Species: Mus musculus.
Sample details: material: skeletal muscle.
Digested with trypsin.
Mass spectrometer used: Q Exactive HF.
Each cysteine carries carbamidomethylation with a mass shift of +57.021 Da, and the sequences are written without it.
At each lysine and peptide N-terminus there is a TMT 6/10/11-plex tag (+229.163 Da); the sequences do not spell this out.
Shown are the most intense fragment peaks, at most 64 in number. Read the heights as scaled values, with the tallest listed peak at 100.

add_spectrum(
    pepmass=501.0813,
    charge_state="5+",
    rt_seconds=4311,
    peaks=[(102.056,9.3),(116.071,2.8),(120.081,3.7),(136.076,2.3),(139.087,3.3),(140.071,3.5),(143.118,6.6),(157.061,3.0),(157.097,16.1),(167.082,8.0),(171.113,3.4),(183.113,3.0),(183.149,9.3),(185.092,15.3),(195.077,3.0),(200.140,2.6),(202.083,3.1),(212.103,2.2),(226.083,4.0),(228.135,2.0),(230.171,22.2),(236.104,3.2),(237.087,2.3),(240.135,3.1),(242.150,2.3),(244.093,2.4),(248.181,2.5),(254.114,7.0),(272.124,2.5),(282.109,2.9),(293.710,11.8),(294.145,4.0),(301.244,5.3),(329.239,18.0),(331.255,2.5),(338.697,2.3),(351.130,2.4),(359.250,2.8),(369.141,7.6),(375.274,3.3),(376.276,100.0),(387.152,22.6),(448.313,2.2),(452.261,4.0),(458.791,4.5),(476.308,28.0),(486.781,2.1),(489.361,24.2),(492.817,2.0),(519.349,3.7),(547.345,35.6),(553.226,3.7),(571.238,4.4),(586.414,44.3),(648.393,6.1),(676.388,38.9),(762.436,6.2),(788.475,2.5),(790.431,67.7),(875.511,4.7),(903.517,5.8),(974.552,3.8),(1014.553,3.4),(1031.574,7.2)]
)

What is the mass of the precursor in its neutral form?
Mass (neutral) 2500.370 Da, computed as (m/z − 1.00728) × 5.

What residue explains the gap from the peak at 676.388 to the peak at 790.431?
Delta = 114.043; match: asparagine (N) (residue mass 114.043).

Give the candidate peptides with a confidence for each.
{"VFAENLAGLSNPSPSSDPIK": "high, 99%"}

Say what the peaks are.
m/z 102.056: imm E
m/z 120.081: imm F
m/z 143.118: GL-CO internal
m/z 157.097: PS-CO internal
m/z 167.082: PS-H2O internal
m/z 171.113: GL internal
m/z 185.092: PS internal
m/z 200.140: NL-CO internal
m/z 202.083: SN internal
m/z 212.103: NP internal
m/z 226.083: EN-H2O internal
m/z 228.135: NL internal
m/z 230.171: intact tag
m/z 242.150: LAG internal
m/z 244.093: EN internal
m/z 254.114: SPS-H2O internal
m/z 272.124: SPS internal
m/z 293.710: y3++
m/z 301.244: a1
m/z 329.239: b1
m/z 359.250: y1-NH3
m/z 376.276: y1
m/z 387.152: PSSD internal
m/z 448.313: a2
m/z 476.308: b2
m/z 486.781: y7++
m/z 489.361: y2
m/z 519.349: a3
m/z 547.345: b3
m/z 571.238: PSPSSD internal
m/z 586.414: y3
m/z 648.393: a4
m/z 676.388: b4
m/z 762.436: a5
m/z 788.475: y5
m/z 790.431: b5
m/z 875.511: y6
m/z 903.517: b6
m/z 974.552: b7
m/z 1014.553: b8-NH3
m/z 1031.574: b8